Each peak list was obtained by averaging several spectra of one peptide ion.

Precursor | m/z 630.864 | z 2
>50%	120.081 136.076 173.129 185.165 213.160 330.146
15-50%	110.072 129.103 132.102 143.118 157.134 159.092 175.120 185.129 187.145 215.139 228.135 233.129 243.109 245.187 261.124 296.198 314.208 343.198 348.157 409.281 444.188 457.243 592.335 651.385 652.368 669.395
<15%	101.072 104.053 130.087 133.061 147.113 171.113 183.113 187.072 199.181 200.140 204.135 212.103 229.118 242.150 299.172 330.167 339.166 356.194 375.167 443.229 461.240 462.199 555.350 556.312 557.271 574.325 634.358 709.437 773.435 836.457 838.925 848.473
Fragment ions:
m/z 101.072: immonium Q
m/z 132.102: y_1
m/z 136.076: immonium Y
m/z 185.165: a_2
m/z 213.160: b_2
m/z 245.187: y_2
m/z 296.198: b_3-H2O
m/z 314.208: b_3
m/z 330.146: PYS-H2O internal
m/z 343.198: TIQ internal
m/z 348.157: PYS internal
m/z 356.194: IQN internal
m/z 375.167: NPY internal
m/z 409.281: b_4-H2O
m/z 457.243: TIQN internal
m/z 461.240: PYSL internal
m/z 462.199: NPYS internal
m/z 555.350: b_5
m/z 574.325: y_5-H2O
m/z 592.335: y_5
m/z 651.385: b_6-H2O
m/z 652.368: b_6-NH3
m/z 669.395: b_6
Peptide: IVTIQNPYSLL
Confidence: confident, 99%
Modified residues: none; Elemental formula: C59H97N13O17; Monoisotopic mass: 1259.7125 Da; Share of listed intensity explained: 51%; Backbone bonds with an ion: 6 of 10; Order not fixed by the main ion series: I1-V2, I4-Q5, P7-S9

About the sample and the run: Sample organism: Escherichia coli. The technique used to fragment the peptides was HCD.